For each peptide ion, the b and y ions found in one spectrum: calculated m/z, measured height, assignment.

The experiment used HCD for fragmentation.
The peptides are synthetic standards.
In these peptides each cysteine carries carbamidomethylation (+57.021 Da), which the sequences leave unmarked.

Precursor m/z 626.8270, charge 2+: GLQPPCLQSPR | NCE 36
(954.483; 999) <y8>
(477.745; 593) <y8++>
(857.430; 476) <y7>
(429.219; 361) <y7++>
(760.377; 147) <y6>
(171.113; 122) <b2>
(600.346; 111) <y5>
(487.262; 90) <y4>
(359.204; 85) <y3>
(272.172; 55) <y2>
(299.171; 43) <b3>
(175.119; 36) <y1>
(894.450; 25) <b8>
(380.692; 11) <y6++>
(1082.541; 8) <y9>

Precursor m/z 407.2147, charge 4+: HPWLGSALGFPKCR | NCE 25
(439.239; 999) <y7++>
(560.297; 868) <y4>
(546.785; 794) <y10++>
(474.758; 665) <y8++>
(382.697; 614) <y6++>
(518.274; 498) <y9++>
(235.119; 456) <b2>
(764.387; 456) <y6>
(421.198; 396) <b3>
(280.652; 394) <y4++>
(591.304; 223) <b5>
(354.187; 171) <y5++>
(534.282; 159) <b4>
(175.119; 112) <y1>
(877.471; 91) <y7>
(707.366; 77) <y5>
(463.245; 41) <y3>
(335.150; 40) <y2>
(749.373; 40) <b7>
(678.336; 31) <b6>
(345.852; 28) <y9+++>
(293.162; 22) <y7+++>

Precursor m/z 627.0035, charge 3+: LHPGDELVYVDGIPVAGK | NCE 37
(471.293; 999) <y5>
(762.378; 433) <b7>
(861.446; 385) <b8>
(275.171; 343) <y3>
(756.425; 327) <y8>
(649.294; 212) <b6>
(251.150; 176) <b2>
(641.398; 167) <y7>
(855.493; 126) <y9>
(1024.510; 117) <b9>
(204.134; 98) <y2>
(1018.557; 63) <y10>
(374.240; 53) <y4>
(520.251; 38) <b5>
(236.150; 35) <y5++>
(147.113; 33) <y1>
(381.693; 23) <b7++>
(584.377; 19) <y6>
(431.227; 12) <b8++>
(1295.627; 9) <b12>

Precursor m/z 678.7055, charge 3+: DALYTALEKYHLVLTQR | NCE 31
(786.449; 999) <y13++>
(867.981; 879) <y14++>
(300.155; 525) <b3>
(735.925; 469) <y12++>
(187.071; 454) <b2>
(700.406; 276) <y11++>
(616.378; 249) <y5>
(579.343; 213) <y9++>
(517.309; 194) <y4>
(729.462; 193) <y6>
(866.521; 192) <y7>
(1029.584; 150) <y8>
(924.523; 142) <y15++>
(643.864; 123) <y10++>
(404.225; 82) <y3>
(175.119; 73) <y1>
(433.764; 71) <y7++>
(653.327; 58) <b11++>
(463.219; 56) <b4>
(1157.679; 49) <y9>
(564.266; 43) <b5>
(1286.722; 43) <y10>
(515.296; 33) <y8++>
(748.388; 29) <b7>
(303.178; 24) <y2>
(709.869; 16) <b12++>

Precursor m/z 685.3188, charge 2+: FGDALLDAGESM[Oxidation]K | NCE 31
(320.124; 999) <b3>
(866.392; 893) <y8>
(753.308; 779) <y7>
(391.161; 507) <b4>
(638.281; 400) <y6>
(504.245; 384) <b5>
(979.477; 308) <y9>
(567.244; 246) <y5>
(381.180; 232) <y3>
(205.097; 198) <b2>
(803.393; 193) <b8>
(147.113; 187) <y1>
(1050.514; 120) <y10>
(1222.562; 95) <y12>
(294.148; 86) <y2>
(617.329; 70) <b6>
(1165.541; 53) <y11>
(732.356; 42) <b7>
(510.223; 37) <y4>

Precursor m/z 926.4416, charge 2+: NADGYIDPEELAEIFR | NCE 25
(1103.573; 999) <y9>
(1218.600; 902) <y10>
(1331.684; 510) <y11>
(521.199; 486) <b5>
(186.087; 253) <b2>
(634.283; 241) <b6>
(749.310; 224) <b7>
(358.136; 186) <b4>
(322.187; 125) <y2>
(635.351; 120) <y5>
(301.114; 113) <b3>
(435.271; 98) <y3>
(1551.769; 98) <y13>
(748.435; 91) <y6>
(564.314; 91) <y4>
(1494.747; 67) <y12>
(552.290; 56) <y9++>
(1666.796; 55) <y14>
(877.478; 49) <y7>
(175.119; 48) <y1>
(833.902; 29) <y14++>
(1006.520; 25) <y8>
(1104.448; 22) <b10>
(1217.532; 21) <b11>
(1417.612; 18) <b13>
(609.804; 17) <y10++>
(1288.569; 14) <b12>
(1530.696; 12) <b14>
(869.420; 10) <y15++>
(666.346; 9) <y11++>
(975.405; 8) <b9>
(776.388; 8) <y13++>
(747.877; 8) <y12++>
(1677.764; 6) <b15>
(846.363; 3) <b8>

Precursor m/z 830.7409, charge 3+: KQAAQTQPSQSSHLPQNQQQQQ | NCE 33
(147.076; 999) <y1>
(756.400; 741) <b7>
(275.135; 530) <y2>
(746.879; 446) <b14++>
(690.337; 405) <b13++>
(859.434; 377) <b16++>
(980.485; 325) <b18++>
(916.456; 269) <b17++>
(527.294; 258) <b5>
(1044.515; 256) <b19++>
(628.341; 225) <b6>
(110.071; 207) <immonium H>
(399.235; 177) <b4>
(328.198; 164) <b3>
(403.194; 139) <y3>
(1108.544; 122) <b20++>
(257.161; 104) <b2>
(795.405; 100) <b15++>
(998.465; 96) <y8>
(1492.750; 90) <b14>
(531.252; 64) <y4>
(314.674; 62) <b6++>
(659.311; 60) <y5>
(1242.607; 57) <b12>
(1155.575; 50) <b11>
(1068.543; 48) <b10>
(378.704; 47) <b7++>
(940.485; 40) <b9>
(1379.666; 38) <b13>
(1172.573; 35) <b21++>
(668.324; 33) <y11++>
(773.354; 27) <y6>
(982.464; 26) <y17++>
(470.746; 24) <b9++>

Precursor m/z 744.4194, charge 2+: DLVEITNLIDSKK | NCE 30
(229.118; 999) <b2>
(918.525; 624) <y8>
(1160.652; 607) <y10>
(1031.609; 393) <y9>
(630.364; 340) <y11++>
(457.229; 321) <b4>
(328.187; 316) <b3>
(147.113; 178) <y1>
(817.478; 168) <y7>
(477.267; 163) <y4>
(362.240; 105) <y3>
(580.830; 105) <y10++>
(1259.721; 103) <y11>
(590.351; 102) <y5>
(516.308; 77) <y9++>
(570.313; 59) <b5>
(703.435; 45) <y6>
(686.906; 43) <y12++>
(671.361; 39) <b6>
(671.367; 39) <b12++>

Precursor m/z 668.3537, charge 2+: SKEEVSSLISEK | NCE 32
(1120.573; 999) <y10>
(216.134; 899) <b2>
(763.420; 732) <y7>
(363.187; 680) <y3>
(991.531; 531) <y9>
(862.488; 454) <y8>
(345.177; 441) <b3>
(476.271; 251) <y4>
(624.838; 247) <y11++>
(676.388; 199) <y6>
(474.219; 195) <b4>
(147.113; 192) <y1>
(573.288; 166) <b5>
(973.520; 136) <b9>
(276.155; 103) <y2>
(860.436; 98) <b8>
(589.356; 97) <y5>
(660.320; 65) <b6>
(747.352; 30) <b7>
(1189.595; 24) <b11>
(1060.552; 17) <b10>
(487.264; 8) <b9++>
(530.780; 8) <b10++>
(430.722; 5) <b8++>
(560.790; 4) <y10++>

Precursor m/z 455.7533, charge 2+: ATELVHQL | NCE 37
(397.219; 999) <y3>
(173.092; 321) <b2>
(496.288; 320) <y4>
(260.160; 246) <y2>
(609.372; 161) <y5>
(738.414; 90) <y6>
(132.102; 81) <y1>
(302.135; 67) <b3>
(415.219; 15) <b4>
(839.462; 14) <y7>
(305.190; 8) <y5++>

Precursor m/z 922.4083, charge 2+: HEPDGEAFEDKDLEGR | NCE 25
(789.358; 999) <y14++>
(267.109; 828) <b2>
(1577.708; 807) <y14>
(853.879; 207) <y15++>
(1365.628; 143) <y12>
(717.389; 137) <y6>
(474.267; 116) <y4>
(479.188; 112) <b4>
(1127.428; 105) <b10>
(232.140; 73) <y2>
(1370.550; 70) <b12>
(1179.564; 65) <y10>
(832.416; 48) <y7>
(1108.527; 46) <y9>
(1612.676; 44) <b14>
(665.253; 41) <b6>
(736.290; 31) <b7>
(589.294; 27) <y5>
(1012.401; 24) <b9>
(1669.698; 21) <b15>
(883.358; 20) <b8>
(1255.523; 20) <b11>
(1706.750; 18) <y15>
(175.119; 17) <y1>
(683.318; 17) <y12++>
(1483.634; 16) <b13>